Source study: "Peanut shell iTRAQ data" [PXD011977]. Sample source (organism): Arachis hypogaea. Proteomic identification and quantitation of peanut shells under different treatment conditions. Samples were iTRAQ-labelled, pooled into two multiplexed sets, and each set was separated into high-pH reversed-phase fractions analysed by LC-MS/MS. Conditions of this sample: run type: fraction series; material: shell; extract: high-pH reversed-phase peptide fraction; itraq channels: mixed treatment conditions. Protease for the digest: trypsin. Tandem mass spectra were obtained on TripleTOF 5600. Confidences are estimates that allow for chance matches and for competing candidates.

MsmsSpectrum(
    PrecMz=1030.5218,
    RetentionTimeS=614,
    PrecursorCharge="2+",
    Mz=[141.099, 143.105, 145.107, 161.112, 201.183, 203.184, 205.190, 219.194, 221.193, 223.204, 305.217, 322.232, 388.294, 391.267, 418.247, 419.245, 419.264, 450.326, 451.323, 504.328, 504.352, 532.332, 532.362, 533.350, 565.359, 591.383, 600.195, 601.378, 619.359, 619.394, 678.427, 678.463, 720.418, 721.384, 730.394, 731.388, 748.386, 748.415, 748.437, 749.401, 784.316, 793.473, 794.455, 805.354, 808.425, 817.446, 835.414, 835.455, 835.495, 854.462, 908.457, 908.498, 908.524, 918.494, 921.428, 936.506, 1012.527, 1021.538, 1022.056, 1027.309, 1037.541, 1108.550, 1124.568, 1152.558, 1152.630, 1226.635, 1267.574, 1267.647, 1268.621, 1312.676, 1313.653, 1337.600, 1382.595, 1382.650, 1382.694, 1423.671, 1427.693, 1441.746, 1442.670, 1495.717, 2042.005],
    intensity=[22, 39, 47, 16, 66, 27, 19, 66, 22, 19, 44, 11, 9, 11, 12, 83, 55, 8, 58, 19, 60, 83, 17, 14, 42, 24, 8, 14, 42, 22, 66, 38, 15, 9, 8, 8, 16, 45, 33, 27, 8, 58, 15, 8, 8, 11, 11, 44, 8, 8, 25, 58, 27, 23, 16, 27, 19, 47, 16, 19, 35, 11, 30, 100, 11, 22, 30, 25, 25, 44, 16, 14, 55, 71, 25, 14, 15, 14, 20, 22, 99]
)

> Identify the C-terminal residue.
K, lysine.

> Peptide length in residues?
13 residues long.

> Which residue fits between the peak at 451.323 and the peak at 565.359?
The match is asparagine (N): gap 114.036, residue mass 114.043.

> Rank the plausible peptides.
(+304.21)-NLSESTTDDDLNK(+304.21) - 0.99

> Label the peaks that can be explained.
391.267 a1 | 451.323 y1 | 504.352 a2 | 532.332 b2 | 565.359 y2 | 591.383 a3 | 619.359 b3 | 720.418 a4 | 730.394 b4-H2O | 731.388 b4-NH3 | 748.415 b4 | 793.473 y4 | 817.446 b5-H2O | 835.455 b5 | 908.498 y5 | 918.494 b6-H2O | 936.506 b6 | 1021.538 precursor-H2O(2+) | 1037.541 b7 | 1124.568 y7 | 1152.558 b8 | 1267.574 b9 | 1312.676 y9 | 1382.650 b10 | 1423.671 y10-H2O | 1495.717 b11

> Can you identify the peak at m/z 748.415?
m/z 748.415 corresponds to b4, i.e. the first 4 residues (NLSE), charge 1+.

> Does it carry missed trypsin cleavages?
No site was missed.